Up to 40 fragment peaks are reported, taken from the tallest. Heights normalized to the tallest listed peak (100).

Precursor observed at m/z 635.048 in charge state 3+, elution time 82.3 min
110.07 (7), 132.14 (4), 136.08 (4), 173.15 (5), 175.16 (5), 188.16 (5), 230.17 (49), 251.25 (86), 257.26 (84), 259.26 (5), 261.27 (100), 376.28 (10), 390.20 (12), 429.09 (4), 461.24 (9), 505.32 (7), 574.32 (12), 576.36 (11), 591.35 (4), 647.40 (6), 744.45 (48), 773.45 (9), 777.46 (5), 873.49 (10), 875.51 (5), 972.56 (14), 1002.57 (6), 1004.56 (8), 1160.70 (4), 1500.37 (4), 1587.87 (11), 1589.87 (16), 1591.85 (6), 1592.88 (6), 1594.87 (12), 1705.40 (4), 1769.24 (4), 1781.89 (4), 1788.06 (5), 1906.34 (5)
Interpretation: (+229.16)-C(+57.02)AIK(+229.16)VEPAAEK(+229.16), probability 99%
Monoisotopic mass: 1902.1217 Da; Share of listed intensity explained: 30%; Cleavages seen: 10 of 10; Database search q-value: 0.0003; Protein match: AP-1 complex subunit beta-1 (MGAL_10B027472, A0A8B6DB68); Species: Mytilus galloprovincialis; Order not shown by the fragments: none
Interpreted peaks:
110.07 7 unassigned
132.14 4 unassigned
136.08 4 unassigned
173.15 5 unassigned
175.16 5 unassigned
188.16 5 unassigned
230.17 49 cleaved tag
251.25 86 unassigned
257.26 84 unassigned
259.26 5 unassigned
261.27 100 unassigned
376.28 10 y1
390.20 12 b1
429.09 4 unassigned
461.24 9 b2
505.32 7 y2
574.32 12 b3
576.36 11 y3
591.35 4 unassigned
647.40 6 y4
744.45 48 y5
773.45 9 unassigned
777.46 5 unassigned
873.49 10 y6
875.51 5 unassigned
972.56 14 y7
1002.57 6 unassigned
1004.56 8 unassigned
1160.70 4 unassigned
1500.37 4 unassigned
1587.87 11 unassigned
1589.87 16 unassigned
1591.85 6 unassigned
1592.88 6 unassigned
1594.87 12 unassigned
1705.40 4 unassigned
1769.24 4 unassigned
1781.89 4 unassigned
1788.06 5 unassigned
1906.34 5 unassigned

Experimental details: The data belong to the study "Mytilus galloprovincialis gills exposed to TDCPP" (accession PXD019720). Organism(s): Mytilus galloprovincialis. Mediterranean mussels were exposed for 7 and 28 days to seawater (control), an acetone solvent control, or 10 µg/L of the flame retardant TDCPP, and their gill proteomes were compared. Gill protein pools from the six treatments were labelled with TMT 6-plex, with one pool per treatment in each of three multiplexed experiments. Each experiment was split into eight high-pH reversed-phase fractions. The sample: run type: fraction series; material: gills; mixed conditions: control, solvent control (acetone) and TDCPP 10 µg/L at 7 and 28 days; extract: high pH reversed-phase peptide fraction; fraction: fraction 5. Proteolysis: trypsin. Analysis was carried out on LTQ Orbitrap Elite.